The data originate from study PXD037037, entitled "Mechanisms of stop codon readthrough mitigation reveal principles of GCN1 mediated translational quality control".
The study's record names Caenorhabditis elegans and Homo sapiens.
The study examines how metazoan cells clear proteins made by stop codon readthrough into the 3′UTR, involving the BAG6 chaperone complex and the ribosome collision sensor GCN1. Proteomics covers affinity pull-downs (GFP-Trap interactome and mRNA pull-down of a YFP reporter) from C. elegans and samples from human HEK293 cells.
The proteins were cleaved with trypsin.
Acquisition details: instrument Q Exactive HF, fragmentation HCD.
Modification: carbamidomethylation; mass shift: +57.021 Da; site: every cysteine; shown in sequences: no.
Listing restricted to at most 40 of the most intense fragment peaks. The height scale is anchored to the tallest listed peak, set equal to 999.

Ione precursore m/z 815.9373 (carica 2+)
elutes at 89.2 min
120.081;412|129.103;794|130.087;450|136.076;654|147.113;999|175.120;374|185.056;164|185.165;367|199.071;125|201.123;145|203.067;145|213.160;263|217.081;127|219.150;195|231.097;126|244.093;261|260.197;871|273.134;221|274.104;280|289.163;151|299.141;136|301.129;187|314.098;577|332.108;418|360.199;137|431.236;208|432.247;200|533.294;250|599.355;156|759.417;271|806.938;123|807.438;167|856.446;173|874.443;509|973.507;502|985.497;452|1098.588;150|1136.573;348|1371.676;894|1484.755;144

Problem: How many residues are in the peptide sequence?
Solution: Residue count: 14.

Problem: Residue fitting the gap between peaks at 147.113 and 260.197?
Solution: The separation is 113.084, consistent with leucine or isoleucine (L/I) at residue mass 113.084.

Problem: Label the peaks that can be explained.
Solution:
y1: 147.113
y2: 260.197
y4: 432.247
y5: 533.294
b5: 599.355
b7: 856.446
b8: 985.497
b9: 1098.588
b12: 1371.676
b13: 1484.755
y1-H2O: 129.103
y1-NH3: 130.087
prec-H2O 2+: 806.938
int(TGD): 274.104
prec-H2O 2+ isotope: 807.438

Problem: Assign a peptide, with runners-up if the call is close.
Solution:
  RLSIEQEEITGDLK: 99%
Another precursor seems to contribute: DSEYYVDTNIAAGGR (2+, m/z 815.87): y1 175.120, b2 203.067, y3 289.163, b3 332.108, y4 360.199, y5 431.236, y9 874.443, y10 973.507, y11 1136.573